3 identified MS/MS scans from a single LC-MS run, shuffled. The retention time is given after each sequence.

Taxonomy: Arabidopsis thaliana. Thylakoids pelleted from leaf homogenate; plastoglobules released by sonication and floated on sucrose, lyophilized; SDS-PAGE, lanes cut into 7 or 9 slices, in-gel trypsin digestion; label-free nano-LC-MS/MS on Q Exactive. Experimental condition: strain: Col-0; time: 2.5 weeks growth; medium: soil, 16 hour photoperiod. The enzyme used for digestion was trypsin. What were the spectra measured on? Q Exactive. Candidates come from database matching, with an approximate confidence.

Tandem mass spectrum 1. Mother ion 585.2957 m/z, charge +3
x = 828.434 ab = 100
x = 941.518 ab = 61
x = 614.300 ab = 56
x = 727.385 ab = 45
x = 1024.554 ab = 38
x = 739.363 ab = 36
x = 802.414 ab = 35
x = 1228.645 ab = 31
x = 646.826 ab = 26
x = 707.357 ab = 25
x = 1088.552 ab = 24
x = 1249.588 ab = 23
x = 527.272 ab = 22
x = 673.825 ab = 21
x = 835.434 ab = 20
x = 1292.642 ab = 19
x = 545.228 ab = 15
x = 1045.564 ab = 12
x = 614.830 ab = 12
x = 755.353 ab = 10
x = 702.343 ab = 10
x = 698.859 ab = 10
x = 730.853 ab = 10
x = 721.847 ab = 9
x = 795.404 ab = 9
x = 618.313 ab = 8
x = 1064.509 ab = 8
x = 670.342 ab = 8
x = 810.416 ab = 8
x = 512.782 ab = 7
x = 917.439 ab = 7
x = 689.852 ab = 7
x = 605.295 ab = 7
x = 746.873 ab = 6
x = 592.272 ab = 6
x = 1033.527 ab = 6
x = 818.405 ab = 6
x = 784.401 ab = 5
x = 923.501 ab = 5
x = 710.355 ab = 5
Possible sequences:
1) YIGQGFM[Oxidation]ITLSHTNR	high
Peak assignments: 527.272: y4, 614.300: y5, 727.385: y6, 828.434: y7, 941.518: y8, 1088.552: y9, 618.313: y10^2, 1292.642: y11, 646.826: y11^2, 739.363: y13^2, 710.355: y6-17, 810.416: y7-18, 923.501: y8-18, 1024.554: y9-64, 1228.645: y11-64, 614.830: y11-64^2, 702.343: y12-17^2, 730.853: y13-17^2, 673.825: b12-18^2
Recorded at 33.9 min

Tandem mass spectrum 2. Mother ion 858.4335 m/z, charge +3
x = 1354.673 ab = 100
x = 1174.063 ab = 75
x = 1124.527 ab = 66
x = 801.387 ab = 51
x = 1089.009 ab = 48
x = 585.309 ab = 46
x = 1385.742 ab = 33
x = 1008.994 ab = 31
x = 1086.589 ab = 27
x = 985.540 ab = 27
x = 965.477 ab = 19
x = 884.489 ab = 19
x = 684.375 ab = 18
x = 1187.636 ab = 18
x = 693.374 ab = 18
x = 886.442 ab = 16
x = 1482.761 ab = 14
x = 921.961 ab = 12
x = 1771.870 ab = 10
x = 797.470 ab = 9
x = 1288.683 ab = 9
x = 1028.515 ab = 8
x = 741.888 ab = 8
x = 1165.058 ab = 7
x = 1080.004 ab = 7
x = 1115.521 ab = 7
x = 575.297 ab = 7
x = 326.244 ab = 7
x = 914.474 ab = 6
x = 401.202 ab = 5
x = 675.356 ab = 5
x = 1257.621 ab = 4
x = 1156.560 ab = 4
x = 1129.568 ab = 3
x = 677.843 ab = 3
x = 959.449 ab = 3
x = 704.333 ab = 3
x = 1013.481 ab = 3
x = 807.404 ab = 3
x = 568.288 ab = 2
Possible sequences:
1) IIVAC[Carbamidomethyl]SSAGTMKPTQNLPEGQQSR	high
Peak assignments: 704.333: y6, 801.387: y7, 914.474: y8, 1028.515: y9, 1257.621: y11, 1354.673: y12, 677.843: y12^2, 1482.761: y13, 741.888: y13^2, 807.404: y14^2, 1771.870: y16, 886.442: y16^2, 921.961: y17^2, 965.477: y18^2, 1008.994: y19^2, 1089.009: y20^2, 1124.527: y21^2, 1174.063: y22^2, 326.244: b3, 1080.004: y20-18^2, 1115.521: y21-18^2, 1165.058: y22-18^2
Recorded at 29.1 min

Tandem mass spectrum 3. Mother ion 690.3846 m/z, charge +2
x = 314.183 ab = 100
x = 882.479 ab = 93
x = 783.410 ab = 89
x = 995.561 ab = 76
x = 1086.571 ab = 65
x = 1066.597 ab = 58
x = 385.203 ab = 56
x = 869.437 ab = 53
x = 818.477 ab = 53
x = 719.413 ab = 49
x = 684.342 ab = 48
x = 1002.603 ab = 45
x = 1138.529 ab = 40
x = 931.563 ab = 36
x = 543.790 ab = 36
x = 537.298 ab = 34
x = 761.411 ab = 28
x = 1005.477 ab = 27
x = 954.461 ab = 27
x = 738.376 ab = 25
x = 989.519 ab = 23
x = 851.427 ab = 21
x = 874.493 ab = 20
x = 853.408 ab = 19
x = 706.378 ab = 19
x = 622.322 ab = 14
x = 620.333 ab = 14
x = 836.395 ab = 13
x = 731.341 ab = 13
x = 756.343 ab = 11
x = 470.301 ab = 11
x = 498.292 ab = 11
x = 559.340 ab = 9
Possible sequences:
1) AELALVVM[Oxidation]YLNK	high
Peak assignments: 537.298: y4, 684.342: y5, 783.410: y6, 882.479: y7, 995.561: y8, 1066.597: y9, 385.203: b4, 498.292: b5, 719.413: y6-64, 818.477: y7-64, 931.563: y8-64, 1002.603: y9-64, 470.301: a5
Likely interfering peptide: KFETLSYLPDLSDVELAK/3 at m/z 690.03, with 706.378: b6, 869.437: b7, 874.493: y8, 989.519: y9, 1086.571: y10
Recorded at 41.3 min